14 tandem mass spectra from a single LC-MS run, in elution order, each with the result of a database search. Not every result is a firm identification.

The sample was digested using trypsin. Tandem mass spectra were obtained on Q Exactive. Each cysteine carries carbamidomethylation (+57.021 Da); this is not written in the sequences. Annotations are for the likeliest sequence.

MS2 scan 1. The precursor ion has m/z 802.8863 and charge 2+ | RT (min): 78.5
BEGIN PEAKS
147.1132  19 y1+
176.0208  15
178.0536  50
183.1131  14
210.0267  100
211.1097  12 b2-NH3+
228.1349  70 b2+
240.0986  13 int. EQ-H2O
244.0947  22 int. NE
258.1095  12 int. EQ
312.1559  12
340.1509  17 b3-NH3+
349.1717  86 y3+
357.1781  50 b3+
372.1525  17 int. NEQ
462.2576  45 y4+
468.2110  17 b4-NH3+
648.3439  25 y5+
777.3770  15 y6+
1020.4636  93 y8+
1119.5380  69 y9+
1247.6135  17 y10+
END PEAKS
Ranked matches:
#1 INEQVNEEWISDK picked at isotope +1 (prob. 0.99)

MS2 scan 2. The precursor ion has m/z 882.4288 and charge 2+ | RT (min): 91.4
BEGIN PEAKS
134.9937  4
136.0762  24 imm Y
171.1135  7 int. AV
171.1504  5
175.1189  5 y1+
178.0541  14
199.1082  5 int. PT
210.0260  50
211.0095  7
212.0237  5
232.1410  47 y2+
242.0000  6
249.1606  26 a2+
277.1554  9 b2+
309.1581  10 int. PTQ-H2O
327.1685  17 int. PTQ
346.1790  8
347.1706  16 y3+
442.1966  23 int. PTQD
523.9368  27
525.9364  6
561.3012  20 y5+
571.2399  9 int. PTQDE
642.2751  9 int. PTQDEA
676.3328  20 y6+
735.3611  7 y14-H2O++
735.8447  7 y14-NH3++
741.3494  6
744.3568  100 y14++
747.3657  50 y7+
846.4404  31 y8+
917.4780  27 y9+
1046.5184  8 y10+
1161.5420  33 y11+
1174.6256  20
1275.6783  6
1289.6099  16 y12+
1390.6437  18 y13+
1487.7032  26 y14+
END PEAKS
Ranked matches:
#1 LYPTQDEAVADLTN[Deamidated]GR (prob. 0.99)

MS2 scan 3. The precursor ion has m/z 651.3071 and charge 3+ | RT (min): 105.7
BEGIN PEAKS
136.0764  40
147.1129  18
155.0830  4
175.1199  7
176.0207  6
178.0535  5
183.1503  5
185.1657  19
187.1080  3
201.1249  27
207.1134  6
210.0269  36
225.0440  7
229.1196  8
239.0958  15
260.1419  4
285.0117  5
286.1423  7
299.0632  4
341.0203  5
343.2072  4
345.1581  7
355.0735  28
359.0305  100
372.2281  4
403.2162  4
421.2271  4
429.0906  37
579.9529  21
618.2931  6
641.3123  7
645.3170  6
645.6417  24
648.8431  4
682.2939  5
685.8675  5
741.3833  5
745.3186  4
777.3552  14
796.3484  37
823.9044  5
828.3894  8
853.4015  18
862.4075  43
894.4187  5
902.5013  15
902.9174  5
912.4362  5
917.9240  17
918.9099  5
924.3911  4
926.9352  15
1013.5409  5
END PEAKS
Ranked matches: none found

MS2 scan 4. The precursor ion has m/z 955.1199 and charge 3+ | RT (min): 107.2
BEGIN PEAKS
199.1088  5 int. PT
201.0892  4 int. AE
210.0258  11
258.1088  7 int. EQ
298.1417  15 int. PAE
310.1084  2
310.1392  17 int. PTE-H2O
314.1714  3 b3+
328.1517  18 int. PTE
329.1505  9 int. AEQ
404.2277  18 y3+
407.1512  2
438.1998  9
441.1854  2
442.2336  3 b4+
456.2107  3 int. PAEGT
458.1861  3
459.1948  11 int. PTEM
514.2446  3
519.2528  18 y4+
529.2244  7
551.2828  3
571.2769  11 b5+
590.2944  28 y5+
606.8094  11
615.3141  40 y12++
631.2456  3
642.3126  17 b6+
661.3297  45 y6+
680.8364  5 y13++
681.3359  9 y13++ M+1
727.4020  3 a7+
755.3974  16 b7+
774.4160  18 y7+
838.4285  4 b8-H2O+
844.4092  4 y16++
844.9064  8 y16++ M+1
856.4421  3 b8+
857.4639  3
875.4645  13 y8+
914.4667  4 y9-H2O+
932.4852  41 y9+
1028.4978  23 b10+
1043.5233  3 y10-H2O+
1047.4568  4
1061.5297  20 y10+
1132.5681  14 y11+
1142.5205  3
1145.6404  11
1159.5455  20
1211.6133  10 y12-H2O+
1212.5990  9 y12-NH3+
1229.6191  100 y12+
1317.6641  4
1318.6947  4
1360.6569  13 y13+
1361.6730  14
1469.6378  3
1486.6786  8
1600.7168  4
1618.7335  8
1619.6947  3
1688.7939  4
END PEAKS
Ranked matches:
#1 IAEQEALTGDM[Oxidation]PTEMPAEGTLAADTQR picked at isotope +1 (prob. 0.80)
#2 IAEQEALTGDMPTEM[Oxidation]PAEGTLAADTQR picked at isotope +1 (prob. 0.05)

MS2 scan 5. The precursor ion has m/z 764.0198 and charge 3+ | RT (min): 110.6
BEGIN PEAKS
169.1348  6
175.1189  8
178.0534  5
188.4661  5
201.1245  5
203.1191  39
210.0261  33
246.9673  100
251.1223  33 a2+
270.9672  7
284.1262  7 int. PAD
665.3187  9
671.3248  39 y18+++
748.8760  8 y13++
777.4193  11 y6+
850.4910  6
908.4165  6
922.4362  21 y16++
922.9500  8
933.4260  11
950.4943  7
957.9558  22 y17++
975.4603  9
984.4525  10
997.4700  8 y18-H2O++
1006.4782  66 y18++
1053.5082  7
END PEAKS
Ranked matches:
#1 FMPADMTSAPEVVVPEEFKK plus a calcium ion in place of two protons (+37.947 Da), site not determined (prob. 0.40)

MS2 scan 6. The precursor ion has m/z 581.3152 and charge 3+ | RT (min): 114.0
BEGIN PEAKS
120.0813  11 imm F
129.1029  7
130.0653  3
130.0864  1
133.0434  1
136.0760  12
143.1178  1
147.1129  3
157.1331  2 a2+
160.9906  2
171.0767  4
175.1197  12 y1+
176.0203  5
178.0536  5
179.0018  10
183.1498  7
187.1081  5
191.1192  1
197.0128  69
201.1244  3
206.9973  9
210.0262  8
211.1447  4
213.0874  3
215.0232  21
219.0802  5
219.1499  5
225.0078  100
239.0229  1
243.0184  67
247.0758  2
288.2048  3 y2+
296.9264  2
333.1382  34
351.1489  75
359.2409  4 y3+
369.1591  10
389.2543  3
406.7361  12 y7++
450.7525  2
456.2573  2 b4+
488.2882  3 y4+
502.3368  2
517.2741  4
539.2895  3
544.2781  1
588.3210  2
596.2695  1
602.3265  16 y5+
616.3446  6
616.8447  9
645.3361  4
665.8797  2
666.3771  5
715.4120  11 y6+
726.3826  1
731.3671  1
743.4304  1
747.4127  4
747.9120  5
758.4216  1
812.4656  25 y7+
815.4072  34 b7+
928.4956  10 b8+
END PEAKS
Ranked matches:
#1 ALRDFPDLPLNEAIR picked at isotope +2 (prob. 0.90)

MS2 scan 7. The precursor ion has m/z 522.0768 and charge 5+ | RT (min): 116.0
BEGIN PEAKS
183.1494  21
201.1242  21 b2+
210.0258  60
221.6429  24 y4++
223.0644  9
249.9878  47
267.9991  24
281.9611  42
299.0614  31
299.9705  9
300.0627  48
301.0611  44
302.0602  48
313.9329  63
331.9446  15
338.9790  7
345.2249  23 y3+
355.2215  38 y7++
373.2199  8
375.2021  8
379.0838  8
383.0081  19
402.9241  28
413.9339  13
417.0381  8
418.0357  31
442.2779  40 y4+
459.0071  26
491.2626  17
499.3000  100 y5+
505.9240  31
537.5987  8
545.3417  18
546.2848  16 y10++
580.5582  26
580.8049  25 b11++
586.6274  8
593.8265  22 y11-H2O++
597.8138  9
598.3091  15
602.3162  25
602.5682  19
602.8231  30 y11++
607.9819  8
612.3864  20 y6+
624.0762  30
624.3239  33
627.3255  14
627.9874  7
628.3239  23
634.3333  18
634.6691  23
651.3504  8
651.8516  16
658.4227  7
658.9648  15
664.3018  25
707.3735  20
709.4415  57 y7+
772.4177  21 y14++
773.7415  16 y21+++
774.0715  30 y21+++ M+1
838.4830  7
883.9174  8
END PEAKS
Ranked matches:
#1 LSSPDDHVVLPEIISKEPLGPAVR and a calcium ion in place of two protons (+37.947 Da), position not fixed by the fragments (prob. 0.40)

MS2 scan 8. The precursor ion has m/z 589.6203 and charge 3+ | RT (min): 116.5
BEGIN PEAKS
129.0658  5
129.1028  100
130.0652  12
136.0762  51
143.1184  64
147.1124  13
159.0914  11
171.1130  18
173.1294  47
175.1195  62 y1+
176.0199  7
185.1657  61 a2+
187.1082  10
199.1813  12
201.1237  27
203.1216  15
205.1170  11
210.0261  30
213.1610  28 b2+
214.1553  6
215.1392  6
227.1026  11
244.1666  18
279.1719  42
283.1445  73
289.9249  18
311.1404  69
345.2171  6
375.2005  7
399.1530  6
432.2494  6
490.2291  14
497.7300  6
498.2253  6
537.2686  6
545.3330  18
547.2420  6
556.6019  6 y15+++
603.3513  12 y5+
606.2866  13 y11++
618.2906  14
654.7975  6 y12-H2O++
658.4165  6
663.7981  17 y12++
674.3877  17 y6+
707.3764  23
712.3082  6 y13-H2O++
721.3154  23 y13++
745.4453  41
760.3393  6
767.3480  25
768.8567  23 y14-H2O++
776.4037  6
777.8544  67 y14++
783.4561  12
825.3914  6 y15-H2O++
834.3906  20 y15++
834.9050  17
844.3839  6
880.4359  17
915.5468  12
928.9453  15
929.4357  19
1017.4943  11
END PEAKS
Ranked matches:
#1 VLIDDEEGLAASLVER with a calcium ion in place of two protons (+37.947 Da) (unlocalised) (prob. 0.90)

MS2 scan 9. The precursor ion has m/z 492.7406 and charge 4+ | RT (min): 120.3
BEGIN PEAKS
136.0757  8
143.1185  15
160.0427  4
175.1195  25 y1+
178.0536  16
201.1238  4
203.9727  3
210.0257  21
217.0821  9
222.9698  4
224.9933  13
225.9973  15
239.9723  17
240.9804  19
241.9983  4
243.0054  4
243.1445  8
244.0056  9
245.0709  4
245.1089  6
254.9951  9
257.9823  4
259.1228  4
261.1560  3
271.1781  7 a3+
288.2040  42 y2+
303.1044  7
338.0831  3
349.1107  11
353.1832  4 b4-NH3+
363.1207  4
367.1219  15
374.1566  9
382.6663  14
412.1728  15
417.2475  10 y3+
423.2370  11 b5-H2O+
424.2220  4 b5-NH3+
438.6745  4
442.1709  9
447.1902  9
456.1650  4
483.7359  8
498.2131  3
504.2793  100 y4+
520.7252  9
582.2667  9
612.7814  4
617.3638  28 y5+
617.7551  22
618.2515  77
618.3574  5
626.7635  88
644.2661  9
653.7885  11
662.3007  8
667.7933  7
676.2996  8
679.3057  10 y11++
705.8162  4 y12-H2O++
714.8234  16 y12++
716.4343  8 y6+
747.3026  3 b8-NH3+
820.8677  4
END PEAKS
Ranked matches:
#1 QGLAAVADEFPDVISEIR with a calcium ion in place of two protons (+37.947 Da); the site is not settled (prob. 0.40)

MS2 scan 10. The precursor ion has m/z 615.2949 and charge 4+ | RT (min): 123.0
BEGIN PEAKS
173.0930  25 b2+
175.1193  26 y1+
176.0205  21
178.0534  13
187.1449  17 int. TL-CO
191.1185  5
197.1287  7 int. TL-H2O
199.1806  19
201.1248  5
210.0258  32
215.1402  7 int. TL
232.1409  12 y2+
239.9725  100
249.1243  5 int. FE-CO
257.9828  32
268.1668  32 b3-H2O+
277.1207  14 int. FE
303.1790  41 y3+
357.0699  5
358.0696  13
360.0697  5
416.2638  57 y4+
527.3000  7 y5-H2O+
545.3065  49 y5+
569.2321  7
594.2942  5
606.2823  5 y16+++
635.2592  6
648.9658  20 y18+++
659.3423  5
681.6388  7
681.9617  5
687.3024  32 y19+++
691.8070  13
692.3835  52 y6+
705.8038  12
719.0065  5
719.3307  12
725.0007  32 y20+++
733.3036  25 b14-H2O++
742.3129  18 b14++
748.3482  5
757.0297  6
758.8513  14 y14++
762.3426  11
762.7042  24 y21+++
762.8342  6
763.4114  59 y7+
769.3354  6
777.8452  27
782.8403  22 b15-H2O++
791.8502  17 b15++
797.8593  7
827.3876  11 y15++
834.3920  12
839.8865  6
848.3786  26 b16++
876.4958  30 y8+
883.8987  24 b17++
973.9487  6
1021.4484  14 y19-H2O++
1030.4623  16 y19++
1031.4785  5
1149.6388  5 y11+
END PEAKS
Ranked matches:
#1 ATLIDGAYHDVDSSVLAFEIAGR plus a calcium ion in place of two protons (+37.947 Da), site not determined (prob. 0.90)

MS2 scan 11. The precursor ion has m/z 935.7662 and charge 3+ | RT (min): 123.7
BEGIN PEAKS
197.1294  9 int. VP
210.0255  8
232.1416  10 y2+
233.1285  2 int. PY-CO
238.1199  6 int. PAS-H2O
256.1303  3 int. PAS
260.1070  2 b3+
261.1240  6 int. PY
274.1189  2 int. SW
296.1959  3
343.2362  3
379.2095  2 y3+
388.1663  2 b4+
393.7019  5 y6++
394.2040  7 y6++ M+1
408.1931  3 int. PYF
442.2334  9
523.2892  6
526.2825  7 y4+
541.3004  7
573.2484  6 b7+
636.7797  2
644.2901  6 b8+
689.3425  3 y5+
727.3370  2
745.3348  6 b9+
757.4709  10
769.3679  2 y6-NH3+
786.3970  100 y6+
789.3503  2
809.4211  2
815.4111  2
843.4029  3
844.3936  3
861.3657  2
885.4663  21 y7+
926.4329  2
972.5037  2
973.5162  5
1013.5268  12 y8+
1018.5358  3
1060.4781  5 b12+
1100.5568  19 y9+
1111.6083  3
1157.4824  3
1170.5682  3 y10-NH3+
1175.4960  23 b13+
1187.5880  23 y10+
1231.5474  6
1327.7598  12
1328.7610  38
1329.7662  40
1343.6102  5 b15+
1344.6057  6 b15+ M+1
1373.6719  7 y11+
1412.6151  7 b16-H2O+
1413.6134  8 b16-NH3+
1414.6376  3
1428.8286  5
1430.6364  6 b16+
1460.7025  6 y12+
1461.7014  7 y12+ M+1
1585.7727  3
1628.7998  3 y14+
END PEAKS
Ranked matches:
#1 AGMQGGAATDSLDPASWSSQVPYFFGR picked at isotope +2 (prob. 0.99)

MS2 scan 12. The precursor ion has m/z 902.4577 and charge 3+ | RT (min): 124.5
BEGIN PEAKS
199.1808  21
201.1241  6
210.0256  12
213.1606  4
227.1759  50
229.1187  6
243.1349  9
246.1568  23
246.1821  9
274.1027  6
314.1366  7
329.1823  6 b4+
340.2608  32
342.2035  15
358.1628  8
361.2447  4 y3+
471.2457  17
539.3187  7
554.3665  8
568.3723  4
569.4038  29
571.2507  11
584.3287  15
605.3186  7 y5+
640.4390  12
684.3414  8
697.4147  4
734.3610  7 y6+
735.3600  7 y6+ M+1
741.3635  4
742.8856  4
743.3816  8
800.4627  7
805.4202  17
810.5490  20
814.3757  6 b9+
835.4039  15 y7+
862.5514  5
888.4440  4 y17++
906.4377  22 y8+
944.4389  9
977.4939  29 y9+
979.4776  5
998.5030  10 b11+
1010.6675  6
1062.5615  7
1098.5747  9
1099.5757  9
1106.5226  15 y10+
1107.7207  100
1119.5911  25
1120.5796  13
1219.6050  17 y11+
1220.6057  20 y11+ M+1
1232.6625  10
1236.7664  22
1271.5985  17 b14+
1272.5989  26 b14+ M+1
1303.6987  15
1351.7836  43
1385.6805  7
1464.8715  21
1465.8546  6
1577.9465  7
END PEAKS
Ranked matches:
#1 IGSAPAMADLASADLVIEAATEDETIK picked at isotope +3 (prob. 0.99)

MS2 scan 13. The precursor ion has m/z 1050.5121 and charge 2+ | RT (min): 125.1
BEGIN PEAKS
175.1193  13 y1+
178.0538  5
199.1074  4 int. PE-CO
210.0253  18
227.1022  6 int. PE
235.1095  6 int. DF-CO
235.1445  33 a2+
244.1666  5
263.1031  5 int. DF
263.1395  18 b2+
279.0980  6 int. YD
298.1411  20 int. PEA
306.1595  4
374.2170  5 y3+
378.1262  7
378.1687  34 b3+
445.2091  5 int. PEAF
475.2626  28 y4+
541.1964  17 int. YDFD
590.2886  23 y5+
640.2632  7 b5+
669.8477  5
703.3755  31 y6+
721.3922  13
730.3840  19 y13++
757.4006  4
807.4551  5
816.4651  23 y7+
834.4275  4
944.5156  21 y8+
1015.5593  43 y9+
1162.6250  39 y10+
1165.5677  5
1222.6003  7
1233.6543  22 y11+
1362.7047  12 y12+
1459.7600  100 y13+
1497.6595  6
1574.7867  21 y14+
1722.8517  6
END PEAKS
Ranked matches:
#1 VYDFDPEAFAQIIDTAQR picked at isotope +1 (prob. 0.99)

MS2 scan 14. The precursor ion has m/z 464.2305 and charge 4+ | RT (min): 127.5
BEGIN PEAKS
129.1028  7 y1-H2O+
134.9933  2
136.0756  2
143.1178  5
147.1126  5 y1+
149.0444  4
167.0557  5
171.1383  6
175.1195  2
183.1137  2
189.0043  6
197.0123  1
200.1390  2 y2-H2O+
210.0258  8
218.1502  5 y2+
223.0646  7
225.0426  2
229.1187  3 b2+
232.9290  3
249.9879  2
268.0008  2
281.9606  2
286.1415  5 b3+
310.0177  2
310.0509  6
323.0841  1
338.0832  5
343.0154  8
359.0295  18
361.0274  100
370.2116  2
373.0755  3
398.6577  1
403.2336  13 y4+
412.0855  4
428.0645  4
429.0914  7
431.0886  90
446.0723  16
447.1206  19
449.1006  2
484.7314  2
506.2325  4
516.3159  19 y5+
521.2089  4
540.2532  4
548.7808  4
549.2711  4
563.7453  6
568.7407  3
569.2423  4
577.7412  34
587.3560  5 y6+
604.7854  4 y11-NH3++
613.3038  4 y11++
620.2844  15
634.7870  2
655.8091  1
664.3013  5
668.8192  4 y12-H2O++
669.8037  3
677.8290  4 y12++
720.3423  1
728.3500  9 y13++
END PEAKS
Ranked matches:
#1 IDGITEEIMNIALGQAK plus a calcium ion in place of two protons (+37.947 Da), site not determined (prob. 0.90)